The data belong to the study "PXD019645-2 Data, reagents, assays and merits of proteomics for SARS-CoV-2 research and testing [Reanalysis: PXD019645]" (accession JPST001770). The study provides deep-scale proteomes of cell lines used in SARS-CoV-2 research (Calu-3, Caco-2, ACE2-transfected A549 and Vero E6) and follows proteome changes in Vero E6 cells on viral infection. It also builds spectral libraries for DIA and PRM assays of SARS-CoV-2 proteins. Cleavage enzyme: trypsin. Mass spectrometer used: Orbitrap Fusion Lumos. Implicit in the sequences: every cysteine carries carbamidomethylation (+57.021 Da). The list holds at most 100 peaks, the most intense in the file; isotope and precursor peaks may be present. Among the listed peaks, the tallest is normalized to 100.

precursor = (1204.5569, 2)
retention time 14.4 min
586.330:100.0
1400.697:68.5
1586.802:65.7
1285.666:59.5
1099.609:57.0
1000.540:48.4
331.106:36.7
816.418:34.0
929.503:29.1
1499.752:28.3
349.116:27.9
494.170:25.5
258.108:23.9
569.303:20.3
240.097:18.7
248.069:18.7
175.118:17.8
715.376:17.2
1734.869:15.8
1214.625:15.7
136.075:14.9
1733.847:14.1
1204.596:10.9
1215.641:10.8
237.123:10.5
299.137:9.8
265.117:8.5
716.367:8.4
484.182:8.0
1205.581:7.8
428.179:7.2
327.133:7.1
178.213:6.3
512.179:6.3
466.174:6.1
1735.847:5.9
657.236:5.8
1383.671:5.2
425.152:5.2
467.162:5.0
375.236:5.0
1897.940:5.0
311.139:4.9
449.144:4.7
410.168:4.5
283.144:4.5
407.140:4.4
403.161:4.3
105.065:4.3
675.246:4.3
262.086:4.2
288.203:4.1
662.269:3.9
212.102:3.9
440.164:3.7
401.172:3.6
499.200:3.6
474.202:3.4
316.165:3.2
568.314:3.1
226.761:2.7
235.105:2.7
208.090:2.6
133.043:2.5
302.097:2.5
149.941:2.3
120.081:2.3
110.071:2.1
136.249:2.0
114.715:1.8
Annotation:
y1 +R	175.118
y2 +L	288.203
y3 +S	375.236
y5 +PN	586.330
y6 +E	715.376
y7 +T	816.418
y8 +L	929.503
y9 +A	1000.540
y10 +V	1099.609
y11 +D	1214.625
y12 +A	1285.666
y13 +D	1400.697
y14 +V	1499.752
y15 +S	1586.802
y16 +F	1733.847
b2 +SC	248.069
b3 +T	349.116
b4 +Y	512.179
b5 +Y	675.246
y5-H2O	568.314
y5-NH3	569.303
y13-NH3	1383.671
b3-H2O	331.106
b4-H2O	494.170
b5-H2O	657.236
a4	484.182
internal PN	212.102
internal FS	235.105
internal TY-CO	237.123
internal CT	262.086
internal TY	265.117
internal YF-CO	283.144
internal PNS	299.137
internal DAD	302.097
internal YF	311.139
internal YY	327.133
internal TYY-H2O	410.168
internal TYY	428.179
internal YYF	474.202
imm. F	120.081
imm. C(cam)	133.043
imm. Y	136.075
Proposed sequence: SCTYYFSVDADVALTEPNSLR (prob. 99%)
Modified residues: only the fixed ones; Chemical formula: C105H158N26O37S; Theoretical neutral mass: 2407.1002 Da; Share of listed intensity explained: 82%; Bond coverage: 18 of 20; Observed mass: 2407.099 Da